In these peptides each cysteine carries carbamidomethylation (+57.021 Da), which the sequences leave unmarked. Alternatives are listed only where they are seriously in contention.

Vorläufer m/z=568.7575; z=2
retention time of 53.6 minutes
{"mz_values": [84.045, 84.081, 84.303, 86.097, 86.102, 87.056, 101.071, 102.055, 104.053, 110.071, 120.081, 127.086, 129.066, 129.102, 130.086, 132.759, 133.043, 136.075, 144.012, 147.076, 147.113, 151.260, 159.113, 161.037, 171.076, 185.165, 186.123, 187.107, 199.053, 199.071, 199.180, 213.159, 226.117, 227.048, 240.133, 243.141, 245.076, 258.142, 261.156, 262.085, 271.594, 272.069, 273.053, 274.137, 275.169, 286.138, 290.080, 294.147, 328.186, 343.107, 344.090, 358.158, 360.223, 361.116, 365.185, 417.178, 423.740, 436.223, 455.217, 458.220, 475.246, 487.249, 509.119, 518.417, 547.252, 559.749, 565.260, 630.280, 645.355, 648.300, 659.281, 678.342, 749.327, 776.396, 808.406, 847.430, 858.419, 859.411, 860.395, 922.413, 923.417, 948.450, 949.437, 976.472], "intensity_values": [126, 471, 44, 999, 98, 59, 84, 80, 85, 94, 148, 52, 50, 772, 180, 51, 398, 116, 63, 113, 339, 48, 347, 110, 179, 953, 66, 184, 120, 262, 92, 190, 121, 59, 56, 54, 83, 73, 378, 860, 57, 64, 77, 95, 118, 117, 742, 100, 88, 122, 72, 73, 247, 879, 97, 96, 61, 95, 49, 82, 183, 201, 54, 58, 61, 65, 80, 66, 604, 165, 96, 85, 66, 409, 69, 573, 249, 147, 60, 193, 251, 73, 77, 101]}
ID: CEAMGLDVNK
Probability: 99%
Alternatives: none found
PTMs: only the fixed ones
Chemical formula: C45H77N13O17S2
Error: +0.2 ppm
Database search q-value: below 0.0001
Observed mass: 1135.500 Da
Assigned peaks: immonium L/I (86.097); b3 (361.116); a2 (262.085); y1-H2O (129.102); b2 (290.080); y6 (645.355); y8 (847.430); immonium K-NH3 (84.081); y7 (776.396); a1 (133.043); y2 (261.156); y1 (147.113); y3 (360.223); y4 (475.246); y1-NH3 (130.086); immonium E-H2O (84.045); b3-H2O (343.107); int(GLD) (286.138); y9 (976.472); int(MGLD) (417.178); immonium M (104.053); y4-NH3 (458.220); immonium E (102.055); prec-H2O²⁺ (559.749); b2-H2O (272.069); immonium N (87.056)
Likely interfering peptide: VIDEIEAAM(ox)K, 2+, precursor 567.79. Ions: b2 (213.159); y2 (294.147); b3 (328.186); y3 (365.185); y4 (436.223); y5 (565.260); y8 (922.413)

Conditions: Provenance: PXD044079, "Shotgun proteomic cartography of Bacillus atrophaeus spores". The sample derives from Bacillus atrophaeus ATCC 9372. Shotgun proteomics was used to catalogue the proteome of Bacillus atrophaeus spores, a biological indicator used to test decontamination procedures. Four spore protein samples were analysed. Sample details: strain: ATCC 9372; material: spores; extract: SDS-PAGE single band, trypsin digest. The proteins were cleaved with trypsin. Instrument: Q Exactive HF.